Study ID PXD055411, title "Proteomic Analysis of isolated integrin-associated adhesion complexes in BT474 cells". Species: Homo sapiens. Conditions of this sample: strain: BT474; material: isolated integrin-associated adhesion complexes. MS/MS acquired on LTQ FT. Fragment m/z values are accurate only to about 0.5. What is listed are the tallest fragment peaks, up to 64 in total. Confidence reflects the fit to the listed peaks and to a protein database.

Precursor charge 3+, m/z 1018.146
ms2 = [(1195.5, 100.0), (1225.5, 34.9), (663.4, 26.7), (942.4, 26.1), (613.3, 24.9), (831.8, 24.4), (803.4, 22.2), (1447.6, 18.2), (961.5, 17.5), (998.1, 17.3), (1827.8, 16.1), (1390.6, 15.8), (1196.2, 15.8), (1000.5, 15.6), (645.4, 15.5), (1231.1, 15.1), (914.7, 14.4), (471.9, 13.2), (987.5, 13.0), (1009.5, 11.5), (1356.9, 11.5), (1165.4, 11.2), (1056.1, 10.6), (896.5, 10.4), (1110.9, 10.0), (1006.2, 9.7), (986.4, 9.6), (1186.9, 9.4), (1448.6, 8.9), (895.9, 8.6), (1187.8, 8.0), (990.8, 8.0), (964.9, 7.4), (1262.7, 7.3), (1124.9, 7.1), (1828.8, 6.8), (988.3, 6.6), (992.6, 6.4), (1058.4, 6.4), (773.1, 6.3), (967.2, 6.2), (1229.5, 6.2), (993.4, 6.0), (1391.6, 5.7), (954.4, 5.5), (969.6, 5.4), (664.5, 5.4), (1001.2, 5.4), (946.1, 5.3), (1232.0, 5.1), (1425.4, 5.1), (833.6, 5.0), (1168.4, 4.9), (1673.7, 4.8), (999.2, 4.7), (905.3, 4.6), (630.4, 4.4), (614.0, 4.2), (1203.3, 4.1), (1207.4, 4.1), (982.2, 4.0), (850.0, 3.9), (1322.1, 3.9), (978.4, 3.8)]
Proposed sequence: no peptide assigned
Precursor neutral mass: 3051.416 Da